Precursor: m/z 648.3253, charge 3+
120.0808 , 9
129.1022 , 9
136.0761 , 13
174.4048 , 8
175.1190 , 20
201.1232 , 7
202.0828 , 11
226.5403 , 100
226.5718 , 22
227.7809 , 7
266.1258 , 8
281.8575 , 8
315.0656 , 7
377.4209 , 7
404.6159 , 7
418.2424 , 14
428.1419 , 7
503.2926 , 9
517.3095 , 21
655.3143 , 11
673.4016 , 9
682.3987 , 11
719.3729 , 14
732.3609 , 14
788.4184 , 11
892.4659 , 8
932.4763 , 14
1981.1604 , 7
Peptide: QHFELVADAGSDGVVVGSR [0.90]
Elemental formula: C83H131N25O29; Share of listed intensity explained: 30%; Bond coverage: 8 of 18; Observed mass: 1941.954 Da; Stretches of unproven order: Q1-H2, F3-L5, V6-A9, G10-S11, G13-V14, V16-S18
Peak identities: 517.3095 is y_5; 175.1190 is y_1; 932.4763 is y_10; 418.2424 is y_4; 655.3143 is b_5; 788.4184 is y_8; 120.0808 is Imm-F; 673.4016 is y_7; 266.1258 is b_2

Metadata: organism=Fomitopsis pinicola. Protease used: trypsin. Instrument of acquisition: Orbitrap Exploris 480.